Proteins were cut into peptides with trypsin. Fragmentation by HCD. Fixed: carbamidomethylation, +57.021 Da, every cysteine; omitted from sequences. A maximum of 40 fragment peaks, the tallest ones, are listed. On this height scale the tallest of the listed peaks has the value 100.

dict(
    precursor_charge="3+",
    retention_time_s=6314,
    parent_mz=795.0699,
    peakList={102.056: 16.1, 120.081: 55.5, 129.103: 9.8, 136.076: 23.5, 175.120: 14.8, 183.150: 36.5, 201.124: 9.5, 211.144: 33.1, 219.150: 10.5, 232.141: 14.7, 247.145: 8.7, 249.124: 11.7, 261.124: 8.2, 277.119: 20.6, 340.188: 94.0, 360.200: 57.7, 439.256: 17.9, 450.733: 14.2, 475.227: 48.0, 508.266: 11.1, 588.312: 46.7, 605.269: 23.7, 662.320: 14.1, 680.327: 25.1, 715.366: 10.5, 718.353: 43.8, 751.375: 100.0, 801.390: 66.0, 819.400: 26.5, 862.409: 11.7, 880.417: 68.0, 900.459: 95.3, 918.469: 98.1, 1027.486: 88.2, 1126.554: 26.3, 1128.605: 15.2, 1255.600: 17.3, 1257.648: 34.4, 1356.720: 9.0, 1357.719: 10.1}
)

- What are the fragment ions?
  m/z 751.375: y6
m/z 918.469: b8
m/z 900.459: b8-H2O
m/z 340.188: internal PLE
m/z 1027.486: y8
m/z 880.417: y7
m/z 801.390: b7-H2O
m/z 360.200: y3
m/z 120.081: Imm-F
m/z 475.227: y4
m/z 588.312: y5
m/z 718.353: b6
m/z 183.150: internal PL-CO
m/z 1257.648: b11
m/z 211.144: internal PL
m/z 819.400: b7
m/z 1126.554: y9
m/z 605.269: b5
m/z 136.076: Imm-Y
m/z 277.119: internal FE
m/z 439.256: internal VPLE
m/z 1255.600: y10
m/z 102.056: Imm-E
m/z 1128.605: b10
m/z 175.120: y1
m/z 232.141: y2
m/z 450.733: b8-H2O++
m/z 862.409: y7-H2O
m/z 249.124: internal FE-CO
m/z 508.266: b9++
m/z 219.150: internal VF-CO
m/z 715.366: internal PLEVFE
m/z 1357.719: b12 13C
m/z 201.124: internal TV
m/z 1356.720: b12
m/z 247.145: internal VF

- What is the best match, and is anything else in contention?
  [-17.0265]-QQLHDITVPLEVFEYIDQGR (confidence 99%)

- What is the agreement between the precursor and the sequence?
  The error is +1.0 ppm, given a calculated m/z of 795.0691.